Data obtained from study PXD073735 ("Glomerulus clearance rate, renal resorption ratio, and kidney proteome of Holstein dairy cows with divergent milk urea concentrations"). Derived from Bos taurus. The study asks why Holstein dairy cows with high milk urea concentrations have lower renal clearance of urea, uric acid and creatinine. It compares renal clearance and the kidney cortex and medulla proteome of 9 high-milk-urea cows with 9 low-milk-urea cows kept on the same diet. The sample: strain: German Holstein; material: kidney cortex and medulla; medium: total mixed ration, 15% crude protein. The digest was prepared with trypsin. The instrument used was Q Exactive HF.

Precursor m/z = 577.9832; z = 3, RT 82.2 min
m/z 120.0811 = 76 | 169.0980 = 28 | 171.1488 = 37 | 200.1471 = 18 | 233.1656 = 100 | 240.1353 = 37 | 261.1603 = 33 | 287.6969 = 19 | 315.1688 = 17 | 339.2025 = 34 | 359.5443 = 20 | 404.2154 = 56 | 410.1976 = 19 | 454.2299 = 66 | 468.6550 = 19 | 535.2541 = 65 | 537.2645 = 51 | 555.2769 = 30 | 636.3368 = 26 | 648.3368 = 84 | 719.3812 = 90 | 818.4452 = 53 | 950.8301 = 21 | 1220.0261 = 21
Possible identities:
- LFPAAVDTVVAIMAEGK (prob. 0.90)
Mods: none
Precursor mass error: +0.0 ppm
Bonds covered: 6 of 16
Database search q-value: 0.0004
From protein: PUA domain-containing protein (LOC515358, A0AAA9SNR2)
Residues the ladder does not order: L1-F2, P3-V9, A14-K17
Identified fragments:
y4	404.2154
y5	535.2541
y6	648.3368
y7	719.3812
y8	818.4452
b2	261.1603
y3-H2O	315.1688
a2	233.1656
internal-PA	169.0980
internal-PAA	240.1353
internal-PAAV	339.2025
internal-PAAVD	454.2299
internal-PAAVDT	555.2769
immonium F	120.0811